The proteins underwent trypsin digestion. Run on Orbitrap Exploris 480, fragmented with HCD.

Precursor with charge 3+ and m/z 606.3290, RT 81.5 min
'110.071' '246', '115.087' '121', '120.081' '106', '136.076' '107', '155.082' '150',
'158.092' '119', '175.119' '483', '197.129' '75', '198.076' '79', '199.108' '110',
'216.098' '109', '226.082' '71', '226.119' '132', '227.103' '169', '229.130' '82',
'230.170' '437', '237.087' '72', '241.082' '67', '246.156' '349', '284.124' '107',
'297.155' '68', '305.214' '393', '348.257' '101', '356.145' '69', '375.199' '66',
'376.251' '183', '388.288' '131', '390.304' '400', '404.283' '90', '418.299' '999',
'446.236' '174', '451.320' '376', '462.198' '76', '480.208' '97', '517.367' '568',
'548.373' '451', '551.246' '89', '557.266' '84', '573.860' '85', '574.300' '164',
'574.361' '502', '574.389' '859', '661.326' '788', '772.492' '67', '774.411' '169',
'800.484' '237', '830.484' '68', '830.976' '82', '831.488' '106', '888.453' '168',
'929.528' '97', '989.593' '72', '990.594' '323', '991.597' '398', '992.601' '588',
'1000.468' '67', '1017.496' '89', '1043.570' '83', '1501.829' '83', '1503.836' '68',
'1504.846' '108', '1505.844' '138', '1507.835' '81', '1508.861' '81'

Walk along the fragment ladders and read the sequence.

From precursor m/z 606.3290 and charge 3+, the neutral mass comes to 1815.965 Da.

y series, C-terminal residue first, counted from water plus a proton (19.018):
y1 175.119: +156.101 = R
y2 246.156: +71.037 = A
y3 375.199: +129.043 = E
y4 446.236: +71.037 = A
y5 574.300: +128.064 = Q
y6 661.326: +87.026 = S
y7 774.411: +113.085 = L/I
y8 888.453: +114.042 = N
y9 1017.496: +129.043 = E
How far from the last y ion to MH+? 799.48 = a gap, not read here

b ladder, starting at 1.007 for a proton, read from the N-terminus:
b1 418.299: +417.292 = L/I with the terminal +304.21
b2 517.367: +99.068 = V
b3 574.389: +57.022 = G
b5 800.484: +226.095 = tentatively E + P, order unknown
b6 929.528: +129.044 = E
b7 1043.570: +114.042 = N

Sequence with mass gaps: [TMTpro]-LVG[226.095 Da]ENLSQAEAR. L stands for leucine or isoleucine, which have the same mass.

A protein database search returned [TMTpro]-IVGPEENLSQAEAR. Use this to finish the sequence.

The gap of 226.095 is PE, calculated 226.095.
The whole peptide comes to 1815.965 Da, against 1815.965 measured.

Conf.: 99%
Marked peaks:
y1: 175.119
y2: 246.156
y3: 375.199
y4: 446.236
y5: 574.300
y6: 661.326
y7: 774.411
y8: 888.453
y9: 1017.496
b1: 418.299
b2: 517.367
b3: 574.389
b5: 800.484
b6: 929.528
b7: 1043.570
y1-NH3: 158.092
y2-NH3: 229.130
y5-NH3: 557.266
y9-NH3: 1000.468
a1: 390.304
a5: 772.492
internal GP: 155.082
internal PE-CO: 199.108
internal SQ: 216.098
internal PE: 227.103
internal GPE: 284.124
internal PEE: 356.145
intact tag: 305.214